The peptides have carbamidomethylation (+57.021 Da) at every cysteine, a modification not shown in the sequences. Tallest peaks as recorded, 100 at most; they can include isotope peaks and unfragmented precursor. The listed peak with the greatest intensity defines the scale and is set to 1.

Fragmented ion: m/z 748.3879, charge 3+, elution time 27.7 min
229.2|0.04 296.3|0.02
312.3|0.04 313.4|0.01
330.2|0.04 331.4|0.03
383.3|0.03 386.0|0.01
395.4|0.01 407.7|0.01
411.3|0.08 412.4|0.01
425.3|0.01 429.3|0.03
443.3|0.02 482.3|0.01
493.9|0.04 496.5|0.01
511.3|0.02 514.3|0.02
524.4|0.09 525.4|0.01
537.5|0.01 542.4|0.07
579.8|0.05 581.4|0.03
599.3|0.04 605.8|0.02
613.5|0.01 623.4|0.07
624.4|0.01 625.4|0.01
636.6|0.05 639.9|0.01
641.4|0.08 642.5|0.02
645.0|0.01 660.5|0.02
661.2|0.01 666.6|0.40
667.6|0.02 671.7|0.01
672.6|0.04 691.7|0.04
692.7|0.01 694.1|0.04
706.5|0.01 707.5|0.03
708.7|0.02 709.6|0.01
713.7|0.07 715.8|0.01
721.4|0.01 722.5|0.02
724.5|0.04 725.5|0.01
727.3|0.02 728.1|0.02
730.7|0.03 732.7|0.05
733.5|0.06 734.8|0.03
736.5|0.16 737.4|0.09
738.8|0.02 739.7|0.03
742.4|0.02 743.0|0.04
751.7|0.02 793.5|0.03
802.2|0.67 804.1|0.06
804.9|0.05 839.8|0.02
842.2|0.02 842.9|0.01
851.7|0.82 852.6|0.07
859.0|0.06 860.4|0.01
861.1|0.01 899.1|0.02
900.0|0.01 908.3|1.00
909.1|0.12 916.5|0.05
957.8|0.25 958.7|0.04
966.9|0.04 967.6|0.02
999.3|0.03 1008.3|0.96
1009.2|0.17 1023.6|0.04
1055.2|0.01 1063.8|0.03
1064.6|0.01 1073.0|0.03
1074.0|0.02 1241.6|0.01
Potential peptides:
1. VETVLVTDDVVSSENIPDRR [99%]
Mods: none | Formula: C94H159N27O36 | Calculated monoisotopic mass: 2242.1441 Da | Explained intensity: 66% | Bond coverage: 7 of 19 | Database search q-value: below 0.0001
Peak assignments: 229.2 b2, 330.2 b3, 411.3 b4-H2O, 412.4 b4-H2O iso1, 524.4 b5-H2O, 525.4 b5-H2O iso1, 542.4 b5, 623.4 b6-H2O, 624.4 b6-H2O iso1, 636.6 y11^2, 641.4 b6, 642.5 b6 iso1, 666.6 y18-H2O^3, 694.1 y12^2, 724.5 b7-H2O, 725.5 b7-H2O iso1, 802.2 y14^2, 851.7 y15^2, 908.3 y16^2, 957.8 y17^2, 1008.3 y18^2

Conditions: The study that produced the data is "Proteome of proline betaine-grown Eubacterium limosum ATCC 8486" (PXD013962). Sample organism: Eubacterium limosum. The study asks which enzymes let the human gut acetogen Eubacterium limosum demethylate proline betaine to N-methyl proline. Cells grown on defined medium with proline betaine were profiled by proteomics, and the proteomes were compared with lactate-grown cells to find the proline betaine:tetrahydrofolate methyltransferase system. Sample conditions: strain: ATCC 8486; material: cells; medium: defined medium with 50 mM proline betaine; treatment: growth substrate proline betaine. Digest: trypsin. Run on Orbitrap Fusion. Fragment m/z values are accurate only to about 0.5.